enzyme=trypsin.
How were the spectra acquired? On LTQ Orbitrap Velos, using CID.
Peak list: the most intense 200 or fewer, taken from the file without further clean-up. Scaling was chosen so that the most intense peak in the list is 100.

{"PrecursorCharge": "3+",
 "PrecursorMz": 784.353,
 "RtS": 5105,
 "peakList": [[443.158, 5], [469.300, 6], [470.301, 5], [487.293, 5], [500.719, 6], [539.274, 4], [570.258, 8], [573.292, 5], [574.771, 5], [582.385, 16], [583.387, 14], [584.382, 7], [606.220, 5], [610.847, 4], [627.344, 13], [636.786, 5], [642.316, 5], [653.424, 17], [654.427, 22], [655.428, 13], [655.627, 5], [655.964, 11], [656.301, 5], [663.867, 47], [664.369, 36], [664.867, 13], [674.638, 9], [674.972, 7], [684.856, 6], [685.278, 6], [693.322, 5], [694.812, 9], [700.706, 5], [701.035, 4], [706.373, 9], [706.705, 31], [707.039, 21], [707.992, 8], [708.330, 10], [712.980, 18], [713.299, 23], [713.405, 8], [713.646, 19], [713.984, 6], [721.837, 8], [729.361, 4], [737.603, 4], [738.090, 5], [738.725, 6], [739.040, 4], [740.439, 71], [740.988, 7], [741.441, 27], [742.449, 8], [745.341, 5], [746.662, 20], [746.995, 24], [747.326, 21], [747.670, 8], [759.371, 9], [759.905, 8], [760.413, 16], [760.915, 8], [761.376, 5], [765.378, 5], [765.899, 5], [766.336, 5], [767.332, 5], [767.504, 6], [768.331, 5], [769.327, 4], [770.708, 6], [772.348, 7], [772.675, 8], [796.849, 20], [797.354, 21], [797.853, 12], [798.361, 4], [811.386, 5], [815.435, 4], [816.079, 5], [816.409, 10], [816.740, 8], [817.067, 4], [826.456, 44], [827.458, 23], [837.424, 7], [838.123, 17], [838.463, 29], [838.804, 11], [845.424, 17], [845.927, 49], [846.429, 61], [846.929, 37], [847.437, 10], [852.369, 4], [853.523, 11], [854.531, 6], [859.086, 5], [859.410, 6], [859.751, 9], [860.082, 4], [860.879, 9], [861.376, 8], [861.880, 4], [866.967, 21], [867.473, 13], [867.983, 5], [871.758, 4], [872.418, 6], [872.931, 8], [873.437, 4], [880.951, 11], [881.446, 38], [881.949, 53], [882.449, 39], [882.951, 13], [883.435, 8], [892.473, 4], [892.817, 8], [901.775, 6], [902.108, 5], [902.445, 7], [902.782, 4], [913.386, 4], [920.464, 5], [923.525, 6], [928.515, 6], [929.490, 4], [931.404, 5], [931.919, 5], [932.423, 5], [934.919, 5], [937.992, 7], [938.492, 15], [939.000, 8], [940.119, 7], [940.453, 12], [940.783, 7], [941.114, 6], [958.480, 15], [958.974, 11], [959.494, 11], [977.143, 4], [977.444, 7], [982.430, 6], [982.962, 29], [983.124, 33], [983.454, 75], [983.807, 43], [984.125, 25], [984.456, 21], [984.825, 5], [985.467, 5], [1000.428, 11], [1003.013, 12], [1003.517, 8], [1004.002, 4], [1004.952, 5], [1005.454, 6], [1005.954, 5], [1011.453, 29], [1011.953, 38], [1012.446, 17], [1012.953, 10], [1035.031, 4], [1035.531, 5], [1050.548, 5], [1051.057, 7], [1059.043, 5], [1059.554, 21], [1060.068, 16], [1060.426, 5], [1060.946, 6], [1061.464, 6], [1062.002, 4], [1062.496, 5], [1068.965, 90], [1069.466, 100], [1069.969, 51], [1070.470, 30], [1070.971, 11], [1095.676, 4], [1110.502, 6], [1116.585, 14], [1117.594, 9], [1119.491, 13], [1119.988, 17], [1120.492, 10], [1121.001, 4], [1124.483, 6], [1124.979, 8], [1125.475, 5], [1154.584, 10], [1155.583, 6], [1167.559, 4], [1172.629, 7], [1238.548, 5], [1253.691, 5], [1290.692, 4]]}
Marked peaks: [(570.258, "y5"), (685.278, "y6"), (913.386, "y8"), (1000.428, "y9"), (500.719, "y9^2"), (694.812, "y13^2"), (768.331, "y14^2"), (796.849, "y15^2"), (860.879, "y16^2"), (1011.453, "y19^2"), (674.638, "y19^3"), (1068.965, "y20^2"), (712.980, "y20^3"), (1119.491, "y21^2"), (746.662, "y21^3"), (759.371, "b7"), (1238.548, "b12"), (766.336, "y7-H2O"), (767.332, "y7-NH3"), (982.430, "y9-H2O"), (852.369, "y16-NH3^2"), (1110.502, "y21-H2O^2"), (674.972, "y19^3 isotope"), (746.995, "y21^3 isotope"), (747.326, "y21^3 2nd isotope"), (797.354, "y15^2 isotope"), (797.853, "y15^2 2nd isotope"), (798.361, "y15^2 3rd isotope"), (861.376, "y16^2 isotope"), (861.880, "y16^2 2nd isotope"), (1011.953, "y19^2 isotope"), (1012.446, "y19^2 2nd isotope"), (1012.953, "y19^2 3rd isotope"), (1069.466, "y20^2 isotope"), (1069.969, "y20^2 2nd isotope"), (1070.470, "y20^2 3rd isotope"), (1119.988, "y21^2 isotope"), (1120.492, "y21^2 2nd isotope"), (1121.001, "y21^2 3rd isotope")]
Candidates:
1) ITDGPFQGFSGMISEVDNDHGK	99%
Modifications: none | Calculated monoisotopic mass: 2350.0536 Da | Intensity explained: 26% | Cleavages seen: 12 of 21 | Order taken from the database: G4-F6, S10-M12, E15-V16, N18-K22